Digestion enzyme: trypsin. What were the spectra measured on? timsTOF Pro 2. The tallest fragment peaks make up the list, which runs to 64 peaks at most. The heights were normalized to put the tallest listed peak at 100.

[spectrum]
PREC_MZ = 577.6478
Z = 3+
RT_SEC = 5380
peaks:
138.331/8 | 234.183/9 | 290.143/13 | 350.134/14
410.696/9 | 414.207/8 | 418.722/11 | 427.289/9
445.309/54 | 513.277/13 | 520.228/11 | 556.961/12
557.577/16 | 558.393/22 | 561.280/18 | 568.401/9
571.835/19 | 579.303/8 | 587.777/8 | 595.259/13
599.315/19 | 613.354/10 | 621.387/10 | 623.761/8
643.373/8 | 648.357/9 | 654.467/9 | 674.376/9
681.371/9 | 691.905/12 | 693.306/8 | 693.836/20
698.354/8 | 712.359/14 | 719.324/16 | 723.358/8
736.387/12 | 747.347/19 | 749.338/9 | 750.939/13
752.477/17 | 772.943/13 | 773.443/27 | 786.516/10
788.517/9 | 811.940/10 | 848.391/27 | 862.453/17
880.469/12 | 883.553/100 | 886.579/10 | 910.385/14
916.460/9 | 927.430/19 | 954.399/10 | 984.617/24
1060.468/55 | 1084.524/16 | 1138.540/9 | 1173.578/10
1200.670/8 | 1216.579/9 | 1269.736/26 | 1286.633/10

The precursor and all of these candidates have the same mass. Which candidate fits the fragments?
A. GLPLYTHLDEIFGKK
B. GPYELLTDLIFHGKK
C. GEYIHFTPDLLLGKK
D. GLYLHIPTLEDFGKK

The answer is GEYIHFTPDLLLGKK, option C.

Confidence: 0.99
Explained peaks: 883.553 y8, 1060.468 b9, 445.309 y4, 848.391 b7, 984.617 y9, 558.393 y5, 927.430 b8-H2O, 747.347 b6, 561.280 int YIHF, 350.134 b3, 772.943 y13(2+), 1173.578 b10, 786.516 y7, 1286.633 b11, 654.467 y6-NH3